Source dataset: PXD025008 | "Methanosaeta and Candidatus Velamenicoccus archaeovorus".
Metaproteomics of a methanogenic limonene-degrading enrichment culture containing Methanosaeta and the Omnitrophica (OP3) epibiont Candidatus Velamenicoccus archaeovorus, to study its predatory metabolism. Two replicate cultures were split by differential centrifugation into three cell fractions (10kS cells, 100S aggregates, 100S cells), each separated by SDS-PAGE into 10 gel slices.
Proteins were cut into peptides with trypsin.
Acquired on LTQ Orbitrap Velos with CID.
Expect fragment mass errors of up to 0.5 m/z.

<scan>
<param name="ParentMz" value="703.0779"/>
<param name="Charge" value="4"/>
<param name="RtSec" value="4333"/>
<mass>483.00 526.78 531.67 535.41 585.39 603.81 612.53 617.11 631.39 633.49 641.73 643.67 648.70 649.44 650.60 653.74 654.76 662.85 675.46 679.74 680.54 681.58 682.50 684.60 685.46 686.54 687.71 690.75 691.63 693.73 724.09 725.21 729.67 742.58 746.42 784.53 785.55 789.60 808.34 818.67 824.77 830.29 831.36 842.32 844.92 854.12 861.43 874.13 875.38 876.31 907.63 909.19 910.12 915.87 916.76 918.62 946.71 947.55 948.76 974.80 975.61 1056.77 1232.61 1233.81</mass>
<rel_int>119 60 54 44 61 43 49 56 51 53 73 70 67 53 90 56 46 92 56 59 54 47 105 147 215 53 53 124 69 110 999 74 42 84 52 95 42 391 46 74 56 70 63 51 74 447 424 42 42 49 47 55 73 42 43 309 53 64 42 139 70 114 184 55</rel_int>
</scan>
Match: DIGAEVIYLEEMPEEERGEMKAEAA (prob. 0.90)
Mods: none; Backbone bonds with an ion: 8 of 24; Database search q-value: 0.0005; Measured neutral mass: 2808.282 Da
Explained peaks:
mz,ion
675.46,y12(2+)
724.09,y13(2+)
483.00,y13(3+)
789.60,y14(2+)
854.12,y15(2+)
918.62,y16(2+)
650.60,y17(3+)
1056.77,y18(2+)
742.58,y19(3+)
585.39,b6
861.43,b8
1232.61,b11
682.50,b12(2+)
974.80,y17(2+) or b9
1233.81,b11 iso1